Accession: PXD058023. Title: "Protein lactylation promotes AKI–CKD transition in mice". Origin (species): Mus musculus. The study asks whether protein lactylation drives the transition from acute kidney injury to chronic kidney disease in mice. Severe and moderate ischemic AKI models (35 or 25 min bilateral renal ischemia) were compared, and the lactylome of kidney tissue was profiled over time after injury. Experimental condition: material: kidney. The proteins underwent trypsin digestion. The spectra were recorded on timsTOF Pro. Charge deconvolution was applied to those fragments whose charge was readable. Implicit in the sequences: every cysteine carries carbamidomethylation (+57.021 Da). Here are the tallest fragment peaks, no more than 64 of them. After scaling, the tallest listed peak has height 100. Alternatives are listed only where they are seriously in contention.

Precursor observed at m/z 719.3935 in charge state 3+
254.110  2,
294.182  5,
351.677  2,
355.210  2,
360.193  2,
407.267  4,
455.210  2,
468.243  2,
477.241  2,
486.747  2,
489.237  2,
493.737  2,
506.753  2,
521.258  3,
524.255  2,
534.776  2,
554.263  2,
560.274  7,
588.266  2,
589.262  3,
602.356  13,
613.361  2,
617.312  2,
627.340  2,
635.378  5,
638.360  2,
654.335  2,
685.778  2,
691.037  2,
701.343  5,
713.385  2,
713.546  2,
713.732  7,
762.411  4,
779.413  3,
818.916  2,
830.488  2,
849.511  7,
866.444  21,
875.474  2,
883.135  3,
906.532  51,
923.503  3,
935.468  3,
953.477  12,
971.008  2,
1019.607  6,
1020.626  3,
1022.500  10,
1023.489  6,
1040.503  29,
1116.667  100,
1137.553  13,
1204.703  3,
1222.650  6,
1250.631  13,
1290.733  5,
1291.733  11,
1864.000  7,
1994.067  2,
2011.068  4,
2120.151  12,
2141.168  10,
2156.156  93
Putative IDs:
1) SKDFQLFSSPLGK[hydroxyisobutyryl]DLLFK, probability 90%
Error: +1.0 ppm
Intensity explained: 78%
Bonds covered: 11 of 17
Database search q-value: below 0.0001
Protein match: Serotransferrin (Tf, Q921I1)
Residues: 298-315
Stretches of unproven order: S1-L6, F17-K18
What each peak is: y2 (294.182); b6-NH3²⁺ (351.677); b6²⁺ (360.193); y3 (407.267); b8-H2O²⁺ (468.243); b8²⁺ (477.241); b10-H2O²⁺ (560.274); b5-NH3 (589.262); y10²⁺ (602.356); b11-NH3²⁺ (617.312); y5 (635.378); b12²⁺ (654.335); parent-H2O³⁺ (713.385); b14²⁺ (818.916); y6 (849.511); b7 (866.444); y7 (906.532); b8-H2O (935.468); b8 (953.477); y8 (1019.607); b9-H2O (1022.500); b9-NH3 (1023.489); b9 (1040.503); y9 (1116.667); b10 (1137.553); a11 (1222.650); b11 (1250.631); y11 (1290.733); parent (2156.156)